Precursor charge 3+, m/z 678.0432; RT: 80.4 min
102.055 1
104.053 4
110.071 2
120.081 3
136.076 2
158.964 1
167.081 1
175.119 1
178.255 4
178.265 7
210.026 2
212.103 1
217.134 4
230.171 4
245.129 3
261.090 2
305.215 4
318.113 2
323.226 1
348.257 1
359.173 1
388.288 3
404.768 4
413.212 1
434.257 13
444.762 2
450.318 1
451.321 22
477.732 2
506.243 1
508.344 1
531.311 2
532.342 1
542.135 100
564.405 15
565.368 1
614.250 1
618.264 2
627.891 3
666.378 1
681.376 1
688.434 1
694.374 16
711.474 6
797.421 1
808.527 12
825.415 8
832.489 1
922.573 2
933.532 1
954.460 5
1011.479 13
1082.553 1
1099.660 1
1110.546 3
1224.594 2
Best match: (tmtpro)-EPYMEGVNPFIK(tmtpro) (99%)
Formula: C82[13C]14H148N16[15N]4O25S
Calculated monoisotopic mass: 2031.0996 Da
Error: +4.0 ppm
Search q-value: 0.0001
Source protein: Ras GTPase-activating protein 1 (Rasa1, E9PYG6)
Position in protein: 941-952
Observed mass: 2031.108 Da
Fragment ions: 451.321 y1 | 564.405 y2 | 711.474 y3 | 808.527 y4 | 404.768 y4^2 | 922.573 y5 | 434.257 b1 | 531.311 b2 | 694.374 b3 | 825.415 b4 | 954.460 b5 | 1011.479 b6 | 1110.546 b7 | 1224.594 b8 | 666.378 a3 | 797.421 a4 | 1082.553 a7 | 212.103 int NP | 217.134 int PF-CO | 245.129 int PF | 261.090 int ME | 318.113 int MEG | 359.173 int NPF | 102.055 immonium E | 104.053 immonium M | 120.081 immonium F | 136.076 immonium Y | 305.215 whole tag

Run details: Species of origin: Mus musculus. The sample was digested using trypsin. Instrument used: Orbitrap Fusion Lumos. Fragmentation used: HCD.